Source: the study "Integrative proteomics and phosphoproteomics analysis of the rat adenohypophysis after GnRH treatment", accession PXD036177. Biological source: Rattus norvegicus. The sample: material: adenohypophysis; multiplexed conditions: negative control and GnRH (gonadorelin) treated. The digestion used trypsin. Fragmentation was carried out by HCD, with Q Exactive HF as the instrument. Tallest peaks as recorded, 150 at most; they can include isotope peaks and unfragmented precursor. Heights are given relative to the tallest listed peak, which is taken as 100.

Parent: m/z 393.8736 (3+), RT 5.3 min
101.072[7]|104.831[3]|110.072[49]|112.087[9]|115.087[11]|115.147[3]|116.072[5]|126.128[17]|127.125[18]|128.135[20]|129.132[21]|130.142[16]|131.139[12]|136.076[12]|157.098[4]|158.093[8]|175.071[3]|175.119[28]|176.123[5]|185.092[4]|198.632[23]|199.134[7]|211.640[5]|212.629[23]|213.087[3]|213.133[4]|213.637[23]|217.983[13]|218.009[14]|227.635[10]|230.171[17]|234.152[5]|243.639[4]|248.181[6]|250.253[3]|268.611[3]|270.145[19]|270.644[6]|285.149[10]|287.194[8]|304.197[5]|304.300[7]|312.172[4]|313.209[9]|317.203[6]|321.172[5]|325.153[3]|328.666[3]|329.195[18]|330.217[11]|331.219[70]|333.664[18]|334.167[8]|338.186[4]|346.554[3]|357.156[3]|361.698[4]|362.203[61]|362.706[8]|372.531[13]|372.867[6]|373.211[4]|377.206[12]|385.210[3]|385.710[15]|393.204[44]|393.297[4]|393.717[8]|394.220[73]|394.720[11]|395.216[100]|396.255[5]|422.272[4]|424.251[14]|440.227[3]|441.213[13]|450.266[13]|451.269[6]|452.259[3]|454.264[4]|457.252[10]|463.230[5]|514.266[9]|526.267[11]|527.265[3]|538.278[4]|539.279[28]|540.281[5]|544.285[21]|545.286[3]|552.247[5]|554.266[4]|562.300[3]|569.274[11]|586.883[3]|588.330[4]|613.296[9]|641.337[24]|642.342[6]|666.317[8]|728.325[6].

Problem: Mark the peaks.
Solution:
  175.119 y1
  329.195 y3
  457.252 y4
  544.285 y5
  641.337 y6
  321.172 y6^2
  287.194 b1
  424.251 b2
  212.629 b2^2
  539.279 b3
  270.145 b3^2
  158.093 y1-17
  440.227 y4-17
  396.255 a2
  101.072 imm. Q
  110.072 imm. H
  112.087 imm. R-17
  230.171 intact tag
  126.128 tag reporter
  127.125 tag reporter
  128.135 tag reporter
  129.132 tag reporter
  130.142 tag reporter
  131.139 tag reporter
  176.123 y1 13C
  213.133 b2^2 13C
  270.644 b3^2 13C
  540.281 b3 13C
  545.286 y5 13C
  642.342 y6 13C

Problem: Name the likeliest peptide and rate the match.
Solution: [TMT6plex]-GHDPSQGPR [99%]

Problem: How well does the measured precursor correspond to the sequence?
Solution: Calculation gives m/z 393.8738, hence an error of -0.5 ppm.

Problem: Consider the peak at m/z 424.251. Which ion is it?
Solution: m/z 424.251 corresponds to b2, i.e. the first 2 residues (GH), charge 1+.